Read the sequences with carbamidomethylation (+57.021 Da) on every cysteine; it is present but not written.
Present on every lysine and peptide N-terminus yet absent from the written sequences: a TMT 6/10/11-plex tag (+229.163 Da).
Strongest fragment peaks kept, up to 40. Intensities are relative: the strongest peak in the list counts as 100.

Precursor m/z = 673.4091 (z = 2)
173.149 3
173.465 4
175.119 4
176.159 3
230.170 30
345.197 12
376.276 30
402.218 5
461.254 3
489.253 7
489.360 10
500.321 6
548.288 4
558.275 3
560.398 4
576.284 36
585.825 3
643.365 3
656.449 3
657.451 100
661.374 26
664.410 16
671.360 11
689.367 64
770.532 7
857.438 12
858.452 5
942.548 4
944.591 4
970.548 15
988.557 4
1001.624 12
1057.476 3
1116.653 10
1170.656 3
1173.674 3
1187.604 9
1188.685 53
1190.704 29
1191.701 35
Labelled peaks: 657.451 = y4+, 689.367 = b5+, 576.284 = b4+, 230.170 = tag ion, 376.276 = y1+, 661.374 = a5+, 664.410 = parent-H2O++, 970.548 = b8+, 1001.624 = y8+, 345.197 = b1+, 671.360 = b5-H2O+, 489.360 = y2+, 489.253 = b3+, 770.532 = y5+, 402.218 = b2+, 548.288 = a4+, 560.398 = y3+, 944.591 = y7+, 942.548 = a8+, 558.275 = b4-H2O+, 461.254 = a3+
Peptide candidates:
- DGSSIPAIK	high, 99%
Formula: C54[13C]8H106N12[15N]2O18; Mass error: +1.3 ppm; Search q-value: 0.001; From protein: Histone H1 (ch1, Q39576); Position in protein: 45-53

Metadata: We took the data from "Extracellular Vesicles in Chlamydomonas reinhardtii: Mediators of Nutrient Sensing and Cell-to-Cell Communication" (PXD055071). Species: Chlamydomonas reinhardtii. enzyme=trypsin. Precursors were fragmented using HCD; instrument: Orbitrap Fusion.